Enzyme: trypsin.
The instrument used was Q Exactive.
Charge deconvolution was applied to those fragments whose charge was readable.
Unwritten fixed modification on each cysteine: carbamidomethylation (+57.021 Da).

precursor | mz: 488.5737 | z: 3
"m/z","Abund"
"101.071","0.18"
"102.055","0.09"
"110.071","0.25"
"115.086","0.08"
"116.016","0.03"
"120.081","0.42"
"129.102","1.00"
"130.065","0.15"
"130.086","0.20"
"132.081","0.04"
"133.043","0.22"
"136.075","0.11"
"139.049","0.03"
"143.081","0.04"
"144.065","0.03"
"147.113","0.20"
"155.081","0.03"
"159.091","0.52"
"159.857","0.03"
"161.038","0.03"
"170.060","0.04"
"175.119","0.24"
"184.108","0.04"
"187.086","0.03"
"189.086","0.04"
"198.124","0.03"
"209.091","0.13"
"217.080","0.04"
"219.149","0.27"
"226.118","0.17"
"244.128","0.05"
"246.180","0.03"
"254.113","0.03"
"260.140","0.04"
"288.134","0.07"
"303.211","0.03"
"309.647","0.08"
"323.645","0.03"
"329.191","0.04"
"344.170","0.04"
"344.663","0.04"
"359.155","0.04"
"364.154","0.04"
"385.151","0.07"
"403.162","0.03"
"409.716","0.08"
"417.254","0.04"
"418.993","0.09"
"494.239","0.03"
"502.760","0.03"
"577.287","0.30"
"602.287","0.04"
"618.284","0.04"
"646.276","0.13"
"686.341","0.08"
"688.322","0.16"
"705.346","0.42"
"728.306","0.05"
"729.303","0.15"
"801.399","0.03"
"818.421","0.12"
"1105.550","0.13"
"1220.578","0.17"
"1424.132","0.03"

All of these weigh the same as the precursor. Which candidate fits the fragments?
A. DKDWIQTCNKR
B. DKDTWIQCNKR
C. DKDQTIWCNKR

DKDTWIQCNKR, listed as B.

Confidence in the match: 99%
Explained peaks:
* 159.091 = Imm-W
* 705.346 = y5
* 577.287 = y4
* 175.119 = y1
* 133.043 = Imm-C(cam)
* 101.071 = Imm-Q
* 226.118 = b2-H2O
* 1220.578 = y9
* 688.322 = y5-NH3
* 1105.550 = y8
* 646.276 = b5
* 818.421 = y6
* 409.716 = y6++
* 385.151 = int DTW-H2O
* 244.128 = b2
* 417.254 = y3
* 618.284 = a5
* 359.155 = b3
* 344.663 = y5-NH3++
* 602.287 = y9-NH3++
* 323.645 = b5++
* 502.760 = y7++
* 303.211 = y2
* 403.162 = int DTW
* 801.399 = y6-NH3
* 494.239 = y7-NH3++